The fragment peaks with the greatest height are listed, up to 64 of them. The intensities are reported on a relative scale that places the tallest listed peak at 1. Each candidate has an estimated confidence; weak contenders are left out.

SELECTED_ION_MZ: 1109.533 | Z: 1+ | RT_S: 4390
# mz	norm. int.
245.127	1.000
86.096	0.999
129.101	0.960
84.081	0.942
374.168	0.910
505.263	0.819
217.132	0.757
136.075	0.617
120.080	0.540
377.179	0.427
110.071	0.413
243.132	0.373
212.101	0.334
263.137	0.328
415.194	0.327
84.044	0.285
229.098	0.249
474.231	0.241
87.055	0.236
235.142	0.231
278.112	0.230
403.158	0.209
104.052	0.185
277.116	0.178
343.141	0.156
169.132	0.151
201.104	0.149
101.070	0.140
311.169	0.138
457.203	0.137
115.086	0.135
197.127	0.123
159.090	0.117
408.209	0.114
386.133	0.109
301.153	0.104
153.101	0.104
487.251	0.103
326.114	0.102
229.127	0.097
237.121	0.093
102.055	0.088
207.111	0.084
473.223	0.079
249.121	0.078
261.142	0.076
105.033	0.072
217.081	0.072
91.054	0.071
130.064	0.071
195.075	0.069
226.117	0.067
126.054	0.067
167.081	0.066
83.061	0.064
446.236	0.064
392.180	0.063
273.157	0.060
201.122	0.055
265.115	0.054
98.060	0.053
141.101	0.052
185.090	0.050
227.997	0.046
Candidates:
1. VYNPMPFEL - confident, 99%
PTMs: none
Calculated mass: 1108.5263 Da
Bond coverage: 6 of 8
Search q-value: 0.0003
From protein: Trafficking protein particle complex subunit 9 (TRAPPC9, Q96Q05)
Organism: Homo sapiens
Measured neutral mass: 1108.526 Da
Assignments: 84.044 imm(E-H2O), 86.096 imm(L/I), 87.055 imm(N), 102.055 imm(E), 104.052 imm(M), 120.080 imm(F), 136.075 imm(Y), 235.142 a2+, 243.132 y2-H2O+, 261.142 y2+, 263.137 b2+, 343.141 int. NPM, 374.168 int. PFE, 377.179 b3+, 408.209 y3+, 446.236 a4+, 457.203 b4-NH3+, 474.231 b4+, 487.251 y4-H2O+, 505.263 y4+

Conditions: Sample source (organism): Homo sapiens. Prep note: protease digestion skipped. MS used: Q Exactive.